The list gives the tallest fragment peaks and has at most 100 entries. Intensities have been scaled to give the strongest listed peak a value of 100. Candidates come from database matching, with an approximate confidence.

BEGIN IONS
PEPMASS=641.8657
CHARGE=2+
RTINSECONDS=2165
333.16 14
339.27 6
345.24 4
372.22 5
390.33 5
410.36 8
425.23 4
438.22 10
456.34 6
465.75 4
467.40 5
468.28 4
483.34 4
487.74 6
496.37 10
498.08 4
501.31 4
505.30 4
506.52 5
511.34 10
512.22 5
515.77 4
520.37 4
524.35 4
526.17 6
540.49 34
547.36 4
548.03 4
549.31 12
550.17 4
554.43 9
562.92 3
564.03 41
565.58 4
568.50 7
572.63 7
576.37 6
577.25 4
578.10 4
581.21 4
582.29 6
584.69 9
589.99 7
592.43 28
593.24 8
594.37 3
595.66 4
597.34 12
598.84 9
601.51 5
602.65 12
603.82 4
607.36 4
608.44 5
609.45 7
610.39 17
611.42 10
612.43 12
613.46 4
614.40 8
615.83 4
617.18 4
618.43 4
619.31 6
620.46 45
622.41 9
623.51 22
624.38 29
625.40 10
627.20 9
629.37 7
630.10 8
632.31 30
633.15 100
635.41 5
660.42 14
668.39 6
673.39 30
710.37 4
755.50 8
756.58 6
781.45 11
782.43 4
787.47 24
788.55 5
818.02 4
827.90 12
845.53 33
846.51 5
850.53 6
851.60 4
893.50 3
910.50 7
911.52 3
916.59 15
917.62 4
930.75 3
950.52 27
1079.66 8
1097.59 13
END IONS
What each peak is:
| m/z | ion |
|---|---|
| 333.16 | y(3) |
| 339.27 | a(4) |
| 438.22 | b(5) |
| 540.49 | b(11)(2+) |
| 564.03 | y(11)(2+) |
| 592.43 | y(12)(2+) |
| 623.51 | b(7) |
| 633.15 | precursor-18(2+) |
| 660.42 | y(6) |
| 845.53 | y(8) |
| 846.51 | y(8) iso1 |
| 916.59 | y(9) |
| 917.62 | y(9) iso1 |
| 950.52 | b(10) |
| 1079.66 | b(11) |
Best hit: VGPLAGKPVMEGK [99%]
Formula: C57H99N15O16S
Mass error: +4.2 ppm
Explained intensity: 36%
Order not fixed by the main ion series: P3-L4, G6-K7, P8-M10, G12-K13

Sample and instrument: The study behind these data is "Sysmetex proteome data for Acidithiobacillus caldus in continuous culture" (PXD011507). The sample is from Acidithiobacillus caldus. Experimental condition: strain: DSM 8584; genome: GCF_000175575.2; setting: axenic continuous culture, 38 °C; medium: Mackintosh basal salt medium with 5 mM potassium tetrathionate, pH 2.0. Enzyme: trypsin. Setup: LTQ Orbitrap Elite, CID. The fragment scans are low resolution (about ±0.5 m/z).